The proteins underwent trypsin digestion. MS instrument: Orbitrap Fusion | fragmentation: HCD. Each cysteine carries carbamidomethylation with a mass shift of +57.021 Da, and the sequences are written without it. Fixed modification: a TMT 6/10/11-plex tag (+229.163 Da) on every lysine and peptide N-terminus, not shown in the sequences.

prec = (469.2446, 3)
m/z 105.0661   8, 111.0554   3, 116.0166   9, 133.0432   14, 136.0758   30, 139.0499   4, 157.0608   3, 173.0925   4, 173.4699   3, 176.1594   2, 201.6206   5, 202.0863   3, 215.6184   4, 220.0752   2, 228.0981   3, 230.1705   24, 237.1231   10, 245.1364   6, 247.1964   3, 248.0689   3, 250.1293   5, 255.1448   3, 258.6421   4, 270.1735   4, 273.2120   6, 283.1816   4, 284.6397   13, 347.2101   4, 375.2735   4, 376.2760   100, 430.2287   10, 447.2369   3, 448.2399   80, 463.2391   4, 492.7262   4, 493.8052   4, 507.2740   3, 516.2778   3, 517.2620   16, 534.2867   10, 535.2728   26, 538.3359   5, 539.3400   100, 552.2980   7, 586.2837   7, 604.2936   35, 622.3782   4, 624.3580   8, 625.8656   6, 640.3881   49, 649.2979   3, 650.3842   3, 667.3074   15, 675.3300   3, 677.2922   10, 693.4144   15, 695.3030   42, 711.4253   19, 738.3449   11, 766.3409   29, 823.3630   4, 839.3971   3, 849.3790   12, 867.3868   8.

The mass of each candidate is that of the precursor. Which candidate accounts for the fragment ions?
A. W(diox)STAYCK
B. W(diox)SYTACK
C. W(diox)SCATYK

Answer: C (W(diox)SCATYK).

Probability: 90%
Marked peaks:
- imm. C(cam), 133.0432
- imm. Y, 136.0758
- int AT, 173.0925
- int SC-CO, 220.0752
- whole tag, 230.1705
- int SC, 248.0689
- y2++, 270.1735
- y4-H2O++, 347.2101
- y1, 376.2760
- b1, 448.2399
- parent-H2O+++, 463.2391
- a2, 507.2740
- b2-H2O, 517.2620
- b2, 535.2728
- y2, 539.3400
- y3-H2O, 622.3782
- y3, 640.3881
- a3, 667.3074
- b3-H2O, 677.2922
- y4-H2O, 693.4144
- b3, 695.3030
- y4, 711.4253
- a4, 738.3449
- b4, 766.3409
- a5, 839.3971
- b5-H2O, 849.3790
- b5, 867.3868